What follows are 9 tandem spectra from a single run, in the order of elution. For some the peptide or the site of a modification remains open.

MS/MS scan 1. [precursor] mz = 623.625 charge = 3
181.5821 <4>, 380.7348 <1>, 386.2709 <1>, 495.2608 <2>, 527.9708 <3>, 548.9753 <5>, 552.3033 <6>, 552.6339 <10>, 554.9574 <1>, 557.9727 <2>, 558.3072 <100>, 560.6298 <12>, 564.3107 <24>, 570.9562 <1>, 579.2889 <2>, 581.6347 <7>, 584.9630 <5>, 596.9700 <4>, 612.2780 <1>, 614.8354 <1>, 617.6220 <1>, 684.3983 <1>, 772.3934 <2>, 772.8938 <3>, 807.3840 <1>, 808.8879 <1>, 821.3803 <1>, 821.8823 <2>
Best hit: (+229.16)-RS(+79.97)QTC(+57.02)S(+79.97)NNRK(+229.16)
Match confidence: 0.70
Runners-up: (+229.16)-RSQT(+79.97)C(+57.02)S(+79.97)NNRK(+229.16), probability 0.20
Assigned peaks under the best match: 380.7348: y4++, 386.2709: b1, 495.2608: y6-H3PO4++, 617.6220: prec-H2O+++, 684.3983: b4-H3PO4

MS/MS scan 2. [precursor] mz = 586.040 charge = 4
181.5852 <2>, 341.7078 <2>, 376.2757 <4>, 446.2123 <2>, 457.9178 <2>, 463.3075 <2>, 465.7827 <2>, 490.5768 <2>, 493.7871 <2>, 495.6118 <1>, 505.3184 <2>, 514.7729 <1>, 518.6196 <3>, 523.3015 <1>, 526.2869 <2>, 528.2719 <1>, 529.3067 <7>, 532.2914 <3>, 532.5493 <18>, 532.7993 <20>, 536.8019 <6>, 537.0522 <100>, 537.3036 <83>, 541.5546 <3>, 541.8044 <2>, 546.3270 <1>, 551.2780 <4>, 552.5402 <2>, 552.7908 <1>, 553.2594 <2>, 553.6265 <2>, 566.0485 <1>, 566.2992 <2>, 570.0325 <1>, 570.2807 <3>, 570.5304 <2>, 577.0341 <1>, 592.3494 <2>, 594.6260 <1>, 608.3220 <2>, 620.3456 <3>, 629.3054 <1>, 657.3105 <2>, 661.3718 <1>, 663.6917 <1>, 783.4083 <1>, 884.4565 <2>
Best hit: (+229.16)-SQDK(+229.16)S(+79.97)NDRLS(+79.97)ESK(+229.16)
Match confidence: 0.45
Runners-up: (+229.16)-S(+79.97)QDK(+229.16)SNDRLS(+79.97)ESK(+229.16), probability 0.40
Assigned peaks under the best match: 376.2757: y1, 463.3075: y2, 465.7827: y6-H3PO4++, 490.5768: b8+++, 493.7871: b5-H3PO4++, 514.7729: y6++, 528.2719: b9+++, 532.2914: a3, 592.3494: y3, 594.6260: y10+++, 608.3220: b7-H3PO4++, 629.3054: y8++, 657.3105: b7++, 661.3718: y4-H3PO4

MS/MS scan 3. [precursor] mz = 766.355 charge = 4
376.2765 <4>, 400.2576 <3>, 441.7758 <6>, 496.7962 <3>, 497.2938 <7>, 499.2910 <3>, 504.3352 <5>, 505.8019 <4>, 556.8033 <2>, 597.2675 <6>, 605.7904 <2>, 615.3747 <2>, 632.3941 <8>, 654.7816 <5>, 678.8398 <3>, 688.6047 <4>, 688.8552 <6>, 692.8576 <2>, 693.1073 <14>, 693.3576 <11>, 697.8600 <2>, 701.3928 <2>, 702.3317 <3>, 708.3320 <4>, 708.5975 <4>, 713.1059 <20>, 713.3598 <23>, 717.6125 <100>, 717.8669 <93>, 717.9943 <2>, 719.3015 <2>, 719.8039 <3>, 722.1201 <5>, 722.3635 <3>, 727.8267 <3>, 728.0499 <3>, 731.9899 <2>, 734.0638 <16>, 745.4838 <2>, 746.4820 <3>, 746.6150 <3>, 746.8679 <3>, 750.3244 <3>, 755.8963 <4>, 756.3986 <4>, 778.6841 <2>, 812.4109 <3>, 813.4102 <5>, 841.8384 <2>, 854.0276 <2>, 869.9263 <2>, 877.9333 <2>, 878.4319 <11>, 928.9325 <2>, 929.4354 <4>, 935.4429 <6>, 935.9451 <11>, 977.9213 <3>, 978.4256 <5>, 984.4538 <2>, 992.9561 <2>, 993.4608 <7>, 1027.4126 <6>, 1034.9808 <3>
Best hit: (+229.16)-K(+229.16)ET(+79.97)T(+79.97)DDEDEQQDQHLQQK(+229.16)
Match confidence: 0.99
Assigned peaks: 376.2765: y1, 400.2576: b3-H3PO4++, 441.7758: y5++, 497.2938: y6-NH3++, 504.3352: y2, 505.8019: y6++, 597.2675: b5++, 605.7904: b6-H3PO4++, 632.3941: y3, 654.7816: b6++, 719.3015: b7++, 719.8039: b7++ 13C, 727.8267: b8-H3PO4++, 745.4838: y4, 755.8963: y10++, 756.3986: y10++ 13C, 813.4102: y11++, 877.9333: y12++, 935.4429: y13++, 935.9451: y13++ 13C, 977.9213: b12-H3PO4++, 978.4256: b12-H3PO4++ 13C, 984.4538: y14-NH3++, 992.9561: y14++

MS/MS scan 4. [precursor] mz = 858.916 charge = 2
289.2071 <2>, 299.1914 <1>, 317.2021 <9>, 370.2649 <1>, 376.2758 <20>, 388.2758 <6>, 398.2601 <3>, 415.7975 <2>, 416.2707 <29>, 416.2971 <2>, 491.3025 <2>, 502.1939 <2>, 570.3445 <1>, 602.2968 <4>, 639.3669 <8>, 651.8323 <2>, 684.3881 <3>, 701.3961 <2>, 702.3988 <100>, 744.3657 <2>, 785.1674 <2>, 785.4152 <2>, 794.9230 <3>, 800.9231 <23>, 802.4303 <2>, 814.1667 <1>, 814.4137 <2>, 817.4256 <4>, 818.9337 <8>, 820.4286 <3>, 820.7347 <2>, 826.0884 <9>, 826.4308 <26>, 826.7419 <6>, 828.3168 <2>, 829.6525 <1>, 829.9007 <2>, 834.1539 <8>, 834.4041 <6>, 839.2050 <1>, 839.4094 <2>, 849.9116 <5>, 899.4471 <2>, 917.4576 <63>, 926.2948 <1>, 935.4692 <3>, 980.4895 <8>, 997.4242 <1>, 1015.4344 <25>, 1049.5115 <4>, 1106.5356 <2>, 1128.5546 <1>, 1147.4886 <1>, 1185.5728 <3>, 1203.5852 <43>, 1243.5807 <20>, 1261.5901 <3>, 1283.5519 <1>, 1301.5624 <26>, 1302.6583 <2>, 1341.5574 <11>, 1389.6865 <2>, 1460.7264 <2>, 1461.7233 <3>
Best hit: (+229.16)-SVPGS(+79.97)YDPNDK(+229.16)
Match confidence: 0.99
Assigned peaks: 289.2071: a1, 317.2021: b1, 376.2758: y1, 388.2758: a2, 398.2601: b2-H2O, 416.2707: b2, 491.3025: y2, 570.3445: b4, 602.2968: y9-H3PO4++, 639.3669: b5-H3PO4, 651.8323: y10-H3PO4++, 684.3881: y4-H2O, 702.3988: y4, 802.4303: b6-H3PO4, 817.4256: y5, 849.9116: prec-H2O++, 917.4576: b7-H3PO4, 980.4895: y6, 997.4242: b7-H2O, 1015.4344: b7, 1049.5115: y7-H3PO4, 1106.5356: y8-H3PO4, 1128.5546: b9-H3PO4, 1147.4886: y7, 1203.5852: y9-H3PO4, 1243.5807: b10-H3PO4, 1283.5519: y9-H2O, 1301.5624: y9, 1302.6583: y10-H3PO4, 1341.5574: b10

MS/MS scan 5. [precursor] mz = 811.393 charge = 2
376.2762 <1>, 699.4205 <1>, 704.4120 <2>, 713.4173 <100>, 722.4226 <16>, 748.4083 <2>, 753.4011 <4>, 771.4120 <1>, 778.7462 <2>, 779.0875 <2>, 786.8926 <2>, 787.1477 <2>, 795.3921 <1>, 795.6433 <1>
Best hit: (+229.16)-S(+79.97)YSRS(+79.97)YIK(+229.16)
Match confidence: 0.20
Runners-up: (+229.16)-S(+79.97)YS(+79.97)RSYIK(+229.16), probability 0.15; (+229.16)-SYS(+79.97)RS(+79.97)YIK(+229.16), probability 0.10; other, probability 0.55
Assigned peaks under the best match: 376.2762: y1

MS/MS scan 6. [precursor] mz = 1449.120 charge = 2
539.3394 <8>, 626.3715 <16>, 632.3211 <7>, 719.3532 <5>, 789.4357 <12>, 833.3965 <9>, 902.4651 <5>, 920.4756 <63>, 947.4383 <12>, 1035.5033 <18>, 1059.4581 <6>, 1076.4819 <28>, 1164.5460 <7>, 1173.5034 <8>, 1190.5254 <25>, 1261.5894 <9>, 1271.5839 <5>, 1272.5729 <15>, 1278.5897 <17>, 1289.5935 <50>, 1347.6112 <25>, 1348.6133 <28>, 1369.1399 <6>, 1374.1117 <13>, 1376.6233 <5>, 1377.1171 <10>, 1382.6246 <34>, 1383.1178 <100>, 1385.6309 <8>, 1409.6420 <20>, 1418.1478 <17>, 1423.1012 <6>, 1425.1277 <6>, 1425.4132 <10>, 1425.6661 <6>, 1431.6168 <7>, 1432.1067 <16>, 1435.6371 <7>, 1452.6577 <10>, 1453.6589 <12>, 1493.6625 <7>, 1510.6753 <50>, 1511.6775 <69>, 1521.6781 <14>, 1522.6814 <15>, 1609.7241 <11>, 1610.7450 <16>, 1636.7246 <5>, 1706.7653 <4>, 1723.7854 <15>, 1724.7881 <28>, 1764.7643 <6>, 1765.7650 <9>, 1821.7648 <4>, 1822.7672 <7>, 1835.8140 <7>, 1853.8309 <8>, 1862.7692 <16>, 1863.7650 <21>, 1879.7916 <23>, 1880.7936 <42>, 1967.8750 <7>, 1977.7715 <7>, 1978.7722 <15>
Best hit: (+229.16)-SSNNSNNENVYS(+79.97)NEDMYSYK(+229.16)
Match confidence: 0.99
Assigned peaks: 539.3394: y2, 626.3715: y3, 632.3211: b4, 719.3532: b5, 789.4357: y4, 833.3965: b6, 902.4651: y5-H2O, 920.4756: y5, 947.4383: b7, 1035.5033: y6, 1059.4581: b8-NH3, 1076.4819: b8, 1164.5460: y7, 1173.5034: b9-NH3, 1190.5254: b9, 1271.5839: b10-H2O, 1272.5729: b10-NH3, 1278.5897: y8, 1289.5935: b10, 1347.6112: y9-H3PO4, 1348.6133: y9-H3PO4 13C, 1435.6371: b11-NH3, 1452.6577: b11, 1453.6589: b11 13C, 1510.6753: y10-H3PO4, 1511.6775: y10-H3PO4 13C, 1521.6781: b12-H3PO4, 1522.6814: b12-H3PO4 13C, 1723.7854: y12-H3PO4, 1724.7881: y12-H3PO4 13C, 1764.7643: b14-H3PO4, 1765.7650: b14-H3PO4 13C, 1821.7648: y12, 1822.7672: y12 13C, 1879.7916: b15-H3PO4, 1880.7936: b15-H3PO4 13C, 1977.7715: b15, 1978.7722: b15 13C

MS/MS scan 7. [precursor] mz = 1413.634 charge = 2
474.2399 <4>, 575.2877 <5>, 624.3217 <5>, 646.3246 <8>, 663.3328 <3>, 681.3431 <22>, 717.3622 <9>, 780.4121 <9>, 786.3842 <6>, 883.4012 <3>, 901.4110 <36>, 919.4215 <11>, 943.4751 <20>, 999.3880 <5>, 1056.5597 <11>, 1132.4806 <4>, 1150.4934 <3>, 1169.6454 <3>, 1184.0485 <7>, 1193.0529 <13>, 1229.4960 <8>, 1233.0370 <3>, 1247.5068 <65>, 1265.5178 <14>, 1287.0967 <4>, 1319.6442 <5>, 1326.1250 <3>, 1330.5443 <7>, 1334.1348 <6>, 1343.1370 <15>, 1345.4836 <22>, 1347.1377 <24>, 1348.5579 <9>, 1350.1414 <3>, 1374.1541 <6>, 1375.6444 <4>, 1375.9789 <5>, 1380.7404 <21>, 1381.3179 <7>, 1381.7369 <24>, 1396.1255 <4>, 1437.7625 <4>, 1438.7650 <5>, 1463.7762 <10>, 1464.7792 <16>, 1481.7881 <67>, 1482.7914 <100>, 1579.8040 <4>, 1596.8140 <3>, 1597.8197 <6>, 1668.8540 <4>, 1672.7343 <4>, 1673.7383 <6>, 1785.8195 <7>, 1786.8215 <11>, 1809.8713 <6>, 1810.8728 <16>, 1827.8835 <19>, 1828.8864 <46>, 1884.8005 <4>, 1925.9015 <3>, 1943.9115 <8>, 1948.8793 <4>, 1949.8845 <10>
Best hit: (+229.16)-DETAAS(+79.97)DC(+57.02)ADTPNILYVGPHQSR
Match confidence: 0.99
Assigned peaks: 474.2399: b2, 575.2877: b3, 624.3217: y5, 646.3246: b4, 663.3328: y6-H2O, 681.3431: y6, 717.3622: b5, 780.4121: y7, 786.3842: b6-H3PO4, 901.4110: b7-H3PO4, 943.4751: y8, 999.3880: b7, 1056.5597: y9, 1132.4806: b9-H3PO4, 1169.6454: y10, 1233.0370: y22-NH3++, 1247.5068: b10-H3PO4, 1345.4836: b10, 1348.5579: b11-H3PO4, 1380.7404: y12, 1381.7369: y12 13C, 1463.7762: y13-H2O, 1464.7792: y13-H2O 13C, 1481.7881: y13, 1482.7914: y13 13C, 1596.8140: y14, 1597.8197: y14 13C, 1672.7343: b14-H3PO4, 1673.7383: b14-H3PO4 13C, 1785.8195: b15-H3PO4, 1786.8215: b15-H3PO4 13C, 1809.8713: y16-H2O, 1827.8835: y16, 1948.8793: b16-H3PO4

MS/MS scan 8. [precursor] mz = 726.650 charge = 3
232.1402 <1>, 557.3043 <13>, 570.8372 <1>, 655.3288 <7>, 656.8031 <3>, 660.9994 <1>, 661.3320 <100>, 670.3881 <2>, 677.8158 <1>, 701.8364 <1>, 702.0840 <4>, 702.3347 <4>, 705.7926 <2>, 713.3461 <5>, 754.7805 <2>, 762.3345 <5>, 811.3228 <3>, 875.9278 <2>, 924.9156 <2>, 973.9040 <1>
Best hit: (+229.16)-S(+79.97)VSFSS(+79.97)EEEHIPVEGR
Match confidence: 0.10
Runners-up: (+229.16)-S(+79.97)VSFS(+79.97)SEEEHIPVEGR, probability 0.10; (+229.16)-SVS(+79.97)FSS(+79.97)EEEHIPVEGR, probability 0.10; (+229.16)-S(+79.97)VS(+79.97)FSSEEEHIPVEGR, probability 0.10; other, probability 0.60
Assigned peaks under the best match: 232.1402: y2, 557.3043: y5, 670.3881: y6, 705.7926: b10-H3PO4++, 754.7805: b10++, 762.3345: b11-H3PO4++, 811.3228: b11++, 924.9156: b14-H3PO4++, 973.9040: b14++

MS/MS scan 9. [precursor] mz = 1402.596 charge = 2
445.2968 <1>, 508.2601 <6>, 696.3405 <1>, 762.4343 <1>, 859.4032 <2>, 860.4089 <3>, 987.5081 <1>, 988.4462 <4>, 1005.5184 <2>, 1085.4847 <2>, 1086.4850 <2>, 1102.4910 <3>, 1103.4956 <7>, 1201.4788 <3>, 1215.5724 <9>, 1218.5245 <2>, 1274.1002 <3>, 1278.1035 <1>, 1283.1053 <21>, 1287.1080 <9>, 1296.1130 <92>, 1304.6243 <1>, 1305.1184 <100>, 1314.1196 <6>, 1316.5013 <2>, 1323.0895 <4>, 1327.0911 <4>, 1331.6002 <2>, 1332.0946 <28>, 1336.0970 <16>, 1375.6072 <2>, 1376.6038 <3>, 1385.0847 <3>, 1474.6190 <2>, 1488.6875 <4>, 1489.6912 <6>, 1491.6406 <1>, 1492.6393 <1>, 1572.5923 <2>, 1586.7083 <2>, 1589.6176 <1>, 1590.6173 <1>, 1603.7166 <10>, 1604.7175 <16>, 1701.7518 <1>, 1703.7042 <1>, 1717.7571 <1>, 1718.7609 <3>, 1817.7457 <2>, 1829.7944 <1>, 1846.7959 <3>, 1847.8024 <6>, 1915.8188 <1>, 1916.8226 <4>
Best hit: (+229.16)-YDSTYENIC(+57.02)IDNES(+79.97)FTS(+79.97)K(+229.16)
Match confidence: 0.80
Runners-up: (+229.16)-YDSTYENIC(+57.02)IDNESFT(+79.97)S(+79.97)K(+229.16), probability 0.10; (+229.16)-YDSTYENIC(+57.02)IDNES(+79.97)FT(+79.97)SK(+229.16), probability 0.05
Assigned peaks under the best match: 445.2968: y2-H3PO4, 508.2601: b2, 696.3405: b4, 859.4032: b5, 860.4089: y5-H3PO4, 988.4462: b6, 1102.4910: b7, 1103.4956: y7-H3PO4, 1201.4788: y7, 1215.5724: b8, 1218.5245: y8-H3PO4, 1316.5013: y8, 1331.6002: y9-H3PO4, 1375.6072: b9, 1376.6038: b9 13C, 1488.6875: b10, 1489.6912: b10 13C, 1491.6406: y10-H3PO4, 1492.6393: y10-H3PO4 13C, 1572.5923: y10-NH3, 1589.6176: y10, 1590.6173: y10 13C, 1603.7166: b11, 1604.7175: y11-H3PO4, 1717.7571: b12, 1718.7609: y12-H3PO4, 1846.7959: b13, 1847.8024: y13-H3PO4, 1915.8188: b14-H3PO4

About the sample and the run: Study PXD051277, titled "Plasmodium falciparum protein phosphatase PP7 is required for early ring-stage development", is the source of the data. The analysed material came from Plasmodium falciparum 3D7. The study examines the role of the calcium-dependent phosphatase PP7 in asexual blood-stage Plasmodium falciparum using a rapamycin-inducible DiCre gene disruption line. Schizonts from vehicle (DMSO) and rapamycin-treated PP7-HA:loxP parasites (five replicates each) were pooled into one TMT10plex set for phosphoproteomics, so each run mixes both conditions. Sample details: strain: 3D7 DiCre PP7-HA:loxP; material: schizonts (saponin-lysed parasite pellet); medium: RPMI 1640 with Albumax II in human erythrocytes; extract: SMOAC phosphopeptide enrichment, basic reversed-phase fractionation; tmt channels: vehicle (DMSO) vs rapamycin-induced PP7 disruption, 5 each; fraction: fraction 4. Proteolysis was carried out with trypsin. The instrument was Orbitrap Eclipse, and the fragmentation method was CID.